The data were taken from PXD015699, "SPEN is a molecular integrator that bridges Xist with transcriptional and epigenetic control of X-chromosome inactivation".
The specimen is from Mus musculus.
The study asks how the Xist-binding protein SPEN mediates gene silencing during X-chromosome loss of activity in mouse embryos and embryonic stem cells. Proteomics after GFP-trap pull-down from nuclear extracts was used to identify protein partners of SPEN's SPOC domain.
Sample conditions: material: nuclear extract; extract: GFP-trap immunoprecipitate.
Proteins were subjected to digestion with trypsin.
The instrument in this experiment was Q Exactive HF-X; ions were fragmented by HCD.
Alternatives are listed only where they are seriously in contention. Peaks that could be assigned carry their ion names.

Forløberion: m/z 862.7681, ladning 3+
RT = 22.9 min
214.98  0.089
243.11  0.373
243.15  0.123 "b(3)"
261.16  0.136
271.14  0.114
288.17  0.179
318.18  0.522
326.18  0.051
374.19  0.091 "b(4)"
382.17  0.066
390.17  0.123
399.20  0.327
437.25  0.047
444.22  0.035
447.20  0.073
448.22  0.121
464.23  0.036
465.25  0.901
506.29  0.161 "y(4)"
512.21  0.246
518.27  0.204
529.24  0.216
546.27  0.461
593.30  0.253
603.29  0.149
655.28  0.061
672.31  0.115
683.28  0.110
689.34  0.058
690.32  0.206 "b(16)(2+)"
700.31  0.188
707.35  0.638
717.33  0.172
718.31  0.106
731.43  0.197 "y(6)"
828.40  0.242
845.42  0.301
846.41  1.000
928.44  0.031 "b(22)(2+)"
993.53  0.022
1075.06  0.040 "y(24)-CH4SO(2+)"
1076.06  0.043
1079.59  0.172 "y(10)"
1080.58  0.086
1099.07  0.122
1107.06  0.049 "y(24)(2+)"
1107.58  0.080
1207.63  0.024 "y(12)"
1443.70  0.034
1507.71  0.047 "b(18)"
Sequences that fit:
1) GGKMPGGPKPGGGPGM(+15.99)GAPGGHPKPPHR: 35%
2) GGKM(+15.99)PGGPKPGGGPGMGAPGGHPKPPHR: 25%
These differ only in where the modification sits.
Neutral mass: 2585.282 Da